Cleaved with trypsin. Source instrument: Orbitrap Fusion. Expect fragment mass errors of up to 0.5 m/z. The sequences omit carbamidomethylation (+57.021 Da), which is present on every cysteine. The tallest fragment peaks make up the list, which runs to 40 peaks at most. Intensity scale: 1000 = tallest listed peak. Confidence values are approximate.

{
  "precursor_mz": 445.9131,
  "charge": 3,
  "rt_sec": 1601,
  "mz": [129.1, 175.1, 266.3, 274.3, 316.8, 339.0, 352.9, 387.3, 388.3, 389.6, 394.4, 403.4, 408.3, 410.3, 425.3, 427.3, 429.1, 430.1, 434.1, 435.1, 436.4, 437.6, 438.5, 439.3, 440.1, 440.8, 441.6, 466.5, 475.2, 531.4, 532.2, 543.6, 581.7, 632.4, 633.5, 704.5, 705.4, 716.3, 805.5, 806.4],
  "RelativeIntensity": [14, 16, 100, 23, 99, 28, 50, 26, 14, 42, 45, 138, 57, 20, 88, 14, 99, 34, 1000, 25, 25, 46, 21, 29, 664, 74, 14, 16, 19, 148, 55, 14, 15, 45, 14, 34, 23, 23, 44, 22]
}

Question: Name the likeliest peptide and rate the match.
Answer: AKFDELTSGLVR
Chance of being right: 99%

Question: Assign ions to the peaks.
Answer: 175.1 -> y1, 274.3 -> y2, 387.3 -> y3, 531.4 -> y5, 266.3 -> y5^2, 632.4 -> y6, 316.8 -> y6^2, 704.5 -> b6, 352.9 -> b6^2, 805.5 -> b7, 403.4 -> b7^2, 394.4 -> b7-H2O^2, 429.1 -> y8-H2O^2 or y8-NH3^2, 440.1 -> precursor-H2O^3, 532.2 -> y5 iso1, 633.5 -> y6 iso1, 806.4 -> b7 iso1

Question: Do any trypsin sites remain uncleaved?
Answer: n = 1; after K2.

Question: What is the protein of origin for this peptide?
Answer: Chaperone protein DnaK (dnaK, A0AAC9QTZ0), residues 276 to 287.